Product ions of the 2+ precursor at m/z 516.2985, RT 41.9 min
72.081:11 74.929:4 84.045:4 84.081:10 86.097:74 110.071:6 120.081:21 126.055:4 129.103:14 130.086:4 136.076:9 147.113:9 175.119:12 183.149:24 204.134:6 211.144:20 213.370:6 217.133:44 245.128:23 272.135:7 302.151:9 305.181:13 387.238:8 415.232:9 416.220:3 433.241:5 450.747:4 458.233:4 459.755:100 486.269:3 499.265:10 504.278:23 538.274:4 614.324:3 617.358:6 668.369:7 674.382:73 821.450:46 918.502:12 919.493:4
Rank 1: LPFGIAQTGK
Probability correct: 50%
Alternatives: IPFGIAQTGK (50%)
Measured neutral mass: 1030.582 Da
Peaks accounted for (first sequence): {"147.113": "y1", "204.134": "y2", "305.181": "y3", "433.241": "y4", "504.278": "y5", "617.358": "y6", "674.382": "y7", "821.450": "y8", "918.502": "y9", "459.755": "y9^2", "211.144": "b2", "415.232": "b4", "129.103": "y1-H2O", "130.086": "y1-NH3", "486.269": "y5-H2O", "450.747": "y9-H2O^2", "183.149": "a2", "387.238": "a4", "217.133": "PF-CO internal", "245.128": "PF internal", "302.151": "PFG internal", "614.324": "PFGIAQ internal", "84.045": "imm Q-NH3", "84.081": "imm K-NH3", "86.097": "imm L/I", "120.081": "imm F"}

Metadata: The sample was taken from Maribacter sp. MAR_2009_72. Recorded for this sample: strain: MAR_2009_72 (DSM 29384); material: cells; medium: HaHa_100V with 0.3 g/L casamino acids; treatment: galactose; dose: 2 g/L; time: harvest at OD600 0.25. The proteins underwent trypsin digestion. Acquisition: HCD on Q Exactive HF.